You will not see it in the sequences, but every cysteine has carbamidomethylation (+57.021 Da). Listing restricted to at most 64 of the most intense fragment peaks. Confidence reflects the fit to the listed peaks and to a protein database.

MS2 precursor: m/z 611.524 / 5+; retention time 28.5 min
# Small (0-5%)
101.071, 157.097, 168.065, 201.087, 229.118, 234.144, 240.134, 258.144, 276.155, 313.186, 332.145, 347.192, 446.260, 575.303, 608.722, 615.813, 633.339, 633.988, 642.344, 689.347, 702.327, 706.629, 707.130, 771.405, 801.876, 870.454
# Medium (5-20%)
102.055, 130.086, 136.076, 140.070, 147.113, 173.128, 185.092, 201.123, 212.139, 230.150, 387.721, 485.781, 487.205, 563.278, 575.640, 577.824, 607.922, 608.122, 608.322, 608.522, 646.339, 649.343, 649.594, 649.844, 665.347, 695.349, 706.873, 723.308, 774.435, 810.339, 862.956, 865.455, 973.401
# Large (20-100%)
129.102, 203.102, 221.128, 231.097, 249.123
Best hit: TETKPSVTEKEVPSKEEPSPVKAEVAEK [confident, 99%]
Modified residues: none
Monoisotopic mass: 3052.5816 Da
From protein: Microtubule-associated protein 1B (MAP1B, P46821)
Taxon: Homo sapiens
Observed mass: 3052.584 Da
Fragment annotation:
102.055  imm(E)
129.102  y1-H2O
130.086  y1-NH3
147.113  y1
203.102  a2
231.097  b2
258.144  y2-H2O
276.155  y2
313.186  KPS internal
332.145  b3
347.192  y3
387.721  y7²⁺
446.260  y4
485.781  y9²⁺
575.303  y5
575.640  y16³⁺
577.824  y11²⁺
607.922  precursor-H2O⁵⁺
608.122  precursor-NH3⁵⁺
608.322  precursor-NH3⁵⁺ 13C
608.522  precursor-NH3⁵⁺ 13C2
608.722  precursor-NH3⁵⁺ 13C3
615.813  b11²⁺
633.339  y12-H2O²⁺
633.988  b17³⁺
642.344  y12²⁺
646.339  y6
665.347  b12²⁺
695.349  b19³⁺
774.435  y7
862.956  y16²⁺
865.455  y24³⁺

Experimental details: Derived from Homo sapiens. Conditions of this sample: method: strong cation exchange fractionation; extract: strong cation exchange peptide fraction; fraction: SCX fraction 5. The protein sample was treated with trypsin for digestion. Fragmentation was done with HCD.